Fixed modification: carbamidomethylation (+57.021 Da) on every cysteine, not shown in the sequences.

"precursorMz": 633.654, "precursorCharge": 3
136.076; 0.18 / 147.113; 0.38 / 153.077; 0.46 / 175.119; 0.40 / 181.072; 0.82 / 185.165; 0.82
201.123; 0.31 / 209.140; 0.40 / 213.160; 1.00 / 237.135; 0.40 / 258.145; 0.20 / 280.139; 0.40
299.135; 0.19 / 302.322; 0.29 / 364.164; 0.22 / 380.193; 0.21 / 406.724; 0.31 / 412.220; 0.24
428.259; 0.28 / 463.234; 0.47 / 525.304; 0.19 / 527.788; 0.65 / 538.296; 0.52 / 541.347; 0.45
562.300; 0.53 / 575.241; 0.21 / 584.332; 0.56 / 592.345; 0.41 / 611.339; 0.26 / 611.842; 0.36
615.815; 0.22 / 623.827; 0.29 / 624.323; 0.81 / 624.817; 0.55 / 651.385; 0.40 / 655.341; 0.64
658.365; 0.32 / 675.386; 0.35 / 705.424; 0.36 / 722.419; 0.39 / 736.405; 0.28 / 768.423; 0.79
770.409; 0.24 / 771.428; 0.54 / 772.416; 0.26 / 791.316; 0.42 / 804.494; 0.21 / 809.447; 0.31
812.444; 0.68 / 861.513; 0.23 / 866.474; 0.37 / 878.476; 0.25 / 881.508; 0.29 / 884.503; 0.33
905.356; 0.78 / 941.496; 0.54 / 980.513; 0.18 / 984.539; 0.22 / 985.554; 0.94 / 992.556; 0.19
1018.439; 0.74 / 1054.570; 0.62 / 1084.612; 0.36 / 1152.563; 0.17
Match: DLKPSNLLLNSECHMK (probable, 90%)
PTMs: only the fixed ones | Elemental formula: C80H135N23O26S2 | Matched intensity: 17% | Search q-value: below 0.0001 | Species: Giardia duodenalis | Measured neutral mass: 1897.940 Da | Order taken from the database: D1-N6, S11-E12, C13-M15
Fragment annotation: {"y1": 147.113, "a2": 201.123, "y4": 575.241, "b6": 655.341, "b7": 768.423, "y6": 791.316, "b8": 881.508, "y7": 905.356, "y8": 1018.439}
Further peaks fit a co-eluting peptide: VLLEHIVGMQK, charge 2, m/z 633.87; its peaks: b2 213.160, y4 463.234, y5 562.300, b5 592.345, y6 675.386, b6 705.424, b7 804.494, y7 812.444, b8 861.513, b9 992.556, y9 1054.570

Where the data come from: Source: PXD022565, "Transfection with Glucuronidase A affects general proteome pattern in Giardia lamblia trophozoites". The specimen is from Giardia duodenalis assemblage B. Sample conditions: strain: WBC6; material: trophozoites; genotype: wild type (untransfected); medium: modified TYI-S-33. The peptides come from proteins digested with trypsin. Precursors were fragmented using HCD; instrument: Q Exactive HF.